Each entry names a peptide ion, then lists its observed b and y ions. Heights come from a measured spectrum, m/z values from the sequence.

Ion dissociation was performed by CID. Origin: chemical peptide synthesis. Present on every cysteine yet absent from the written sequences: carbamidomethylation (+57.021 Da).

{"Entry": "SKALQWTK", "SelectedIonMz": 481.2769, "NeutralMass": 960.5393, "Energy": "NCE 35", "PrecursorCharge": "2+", "peaks": [[147.113, 200, "y1"], [216.134, 1801, "b2"], [248.160, 300, "y2"], [287.171, 600, "b3"], [400.255, 700, "b4"], [408.224, 100, "b7²⁺"], [434.240, 1000, "y3"], [437.761, 1200, "y7²⁺"], [528.314, 300, "b5"], [562.298, 1200, "y4"], [675.382, 2600, "y5"], [714.393, 300, "b6"], [746.420, 10000, "y6"], [815.441, 800, "b7"]]}

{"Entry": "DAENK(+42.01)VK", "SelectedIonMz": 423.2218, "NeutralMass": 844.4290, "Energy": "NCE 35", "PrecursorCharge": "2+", "peaks": [[147.113, 2600, "y1"], [187.071, 3501, "b2"], [246.181, 2300, "y2"], [300.635, 200, "b5²⁺"], [316.114, 1801, "b3"], [330.190, 600, "y5²⁺"], [365.708, 1100, "y6²⁺"], [416.287, 2700, "y3"], [430.157, 200, "b4"], [530.330, 6499, "y4"], [600.262, 900, "b5"], [659.372, 10000, "y5"], [699.331, 2500, "b6"], [730.409, 700, "y6"]]}

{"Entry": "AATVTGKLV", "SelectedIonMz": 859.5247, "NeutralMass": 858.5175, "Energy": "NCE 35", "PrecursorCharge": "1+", "peaks": [[343.198, 200, "b4"], [359.265, 200, "y3"], [416.287, 300, "y4"], [444.245, 500, "b5"], [501.267, 500, "b6"], [517.334, 600, "y5"], [616.403, 200, "y6"], [629.362, 1700, "b7"], [717.451, 400, "y7"], [742.446, 10000, "b8"]]}